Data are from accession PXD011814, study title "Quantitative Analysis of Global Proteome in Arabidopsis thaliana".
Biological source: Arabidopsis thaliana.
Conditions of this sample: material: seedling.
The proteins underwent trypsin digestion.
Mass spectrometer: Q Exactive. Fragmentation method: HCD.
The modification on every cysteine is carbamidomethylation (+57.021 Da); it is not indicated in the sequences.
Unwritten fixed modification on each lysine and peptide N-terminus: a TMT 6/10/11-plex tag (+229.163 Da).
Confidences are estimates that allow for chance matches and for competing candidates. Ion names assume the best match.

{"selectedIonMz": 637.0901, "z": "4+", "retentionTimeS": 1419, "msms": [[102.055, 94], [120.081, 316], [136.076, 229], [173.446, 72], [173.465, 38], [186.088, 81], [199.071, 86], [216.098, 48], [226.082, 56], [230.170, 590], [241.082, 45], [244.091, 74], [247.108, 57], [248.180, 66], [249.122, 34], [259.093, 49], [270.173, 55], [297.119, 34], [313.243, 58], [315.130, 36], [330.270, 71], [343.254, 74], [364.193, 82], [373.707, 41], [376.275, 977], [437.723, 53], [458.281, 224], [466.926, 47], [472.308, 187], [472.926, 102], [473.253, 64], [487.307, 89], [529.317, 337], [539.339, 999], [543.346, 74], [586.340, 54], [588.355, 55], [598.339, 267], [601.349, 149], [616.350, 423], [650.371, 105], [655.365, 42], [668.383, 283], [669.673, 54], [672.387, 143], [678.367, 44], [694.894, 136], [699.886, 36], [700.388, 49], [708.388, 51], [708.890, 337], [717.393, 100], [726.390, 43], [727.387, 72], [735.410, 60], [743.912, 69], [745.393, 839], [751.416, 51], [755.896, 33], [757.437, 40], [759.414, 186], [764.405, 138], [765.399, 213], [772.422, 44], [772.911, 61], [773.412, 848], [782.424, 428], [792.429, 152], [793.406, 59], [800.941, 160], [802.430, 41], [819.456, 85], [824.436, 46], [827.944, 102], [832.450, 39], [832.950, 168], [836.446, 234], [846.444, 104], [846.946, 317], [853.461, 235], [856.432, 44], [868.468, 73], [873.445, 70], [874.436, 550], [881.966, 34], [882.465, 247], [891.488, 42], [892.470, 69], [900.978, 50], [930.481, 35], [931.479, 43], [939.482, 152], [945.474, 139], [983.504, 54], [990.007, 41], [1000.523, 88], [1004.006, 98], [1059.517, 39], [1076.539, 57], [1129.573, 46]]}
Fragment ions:
376.275 y1 +K
539.339 y2 +Y
270.173 y2^2+
668.383 y3 +E
782.424 y4 +N
853.461 y5 +A
1000.523 y6 +F
1129.573 y7 +E
743.912 y8^2+ +K
800.941 y9^2+ +N
900.978 y11^2+ +EA
343.254 b1 +I
458.281 b2 +D
529.317 b3 +A
616.350 b4 +S
745.393 b5 +E
874.436 b6 +E
945.474 b7 +A
1059.517 b8 +N
708.890 b9^2+ +K
773.412 b10^2+ +E
846.946 b11^2+ +F
882.465 b12^2+ +A
939.482 b13^2+ +N
1004.006 b14^2+ +E
650.371 y3-H2O
765.399 y4-NH3
983.504 y6-NH3
735.410 y8-NH3^2+
792.429 y9-NH3^2+
827.944 y10-NH3^2+
892.470 y11-NH3^2+
598.339 b4-H2O
727.387 b5-H2O
856.432 b6-H2O
699.886 b9-H2O^2+
930.481 b13-H2O^2+
1076.539 b15-H2O^2+
588.355 a4
717.393 a5
846.444 a6
186.088 int AN
216.098 int NE-CO
226.082 int NE-H2O
241.082 int EE-H2O
244.091 int NE
259.093 int EE
297.119 int EAN-H2O
315.130 int EAN
472.308 int NK
487.307 int KE
543.346 int ANK
601.349 int NKE
672.387 int EANK
102.055 imm(E)
120.081 imm(F)
136.076 imm(Y)
230.170 tag ion
700.388 b9-H2O^2+ 13C
Match: IDASEEANKEFANEYK (secure)
Chemical formula: C104[13C]12H180N23[15N]3O37
Calculated mass: 2544.3316 Da
Mass error: -0.1 ppm
Share of listed intensity explained: 81%
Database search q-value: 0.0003
Observed mass: 2544.331 Da
Stretches of unproven order: none